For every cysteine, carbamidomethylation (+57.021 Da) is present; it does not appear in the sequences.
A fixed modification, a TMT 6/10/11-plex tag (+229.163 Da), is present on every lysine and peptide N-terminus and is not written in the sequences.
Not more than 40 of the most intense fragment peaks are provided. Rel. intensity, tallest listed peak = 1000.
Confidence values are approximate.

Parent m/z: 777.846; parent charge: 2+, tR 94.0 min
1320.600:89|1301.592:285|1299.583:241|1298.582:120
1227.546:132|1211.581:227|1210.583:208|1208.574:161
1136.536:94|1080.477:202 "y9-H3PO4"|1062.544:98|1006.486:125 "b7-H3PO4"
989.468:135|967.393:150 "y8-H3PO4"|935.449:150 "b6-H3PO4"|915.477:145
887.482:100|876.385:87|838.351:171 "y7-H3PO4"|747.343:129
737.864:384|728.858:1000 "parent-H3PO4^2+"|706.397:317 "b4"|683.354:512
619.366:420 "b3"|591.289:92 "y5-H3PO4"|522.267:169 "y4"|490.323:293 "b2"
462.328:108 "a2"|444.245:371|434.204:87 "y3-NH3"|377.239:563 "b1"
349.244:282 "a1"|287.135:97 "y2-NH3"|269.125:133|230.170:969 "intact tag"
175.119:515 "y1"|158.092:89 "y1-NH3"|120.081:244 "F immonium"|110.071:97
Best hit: FIESCS(ph)AFER
P(correct): 0.99
Mods: phosphorylation on S6
Formula: C62[13C]4H101N15[15N]O23PS
Intensity explained: 62%
Backbone bonds with an ion: 6 of 9
Precursor neutral mass: 1553.677 Da
Residues whose order the peaks leave open: C5-S6, A7-E9

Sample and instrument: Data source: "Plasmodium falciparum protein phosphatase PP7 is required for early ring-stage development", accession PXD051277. The biological source of the sample is Plasmodium falciparum 3D7. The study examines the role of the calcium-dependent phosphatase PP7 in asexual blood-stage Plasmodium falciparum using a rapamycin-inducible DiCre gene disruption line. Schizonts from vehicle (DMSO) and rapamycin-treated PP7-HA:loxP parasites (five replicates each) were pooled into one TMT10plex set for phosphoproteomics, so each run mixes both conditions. The enzyme used for digestion was trypsin. Fragmentation by HCD; spectra measured on Orbitrap Eclipse.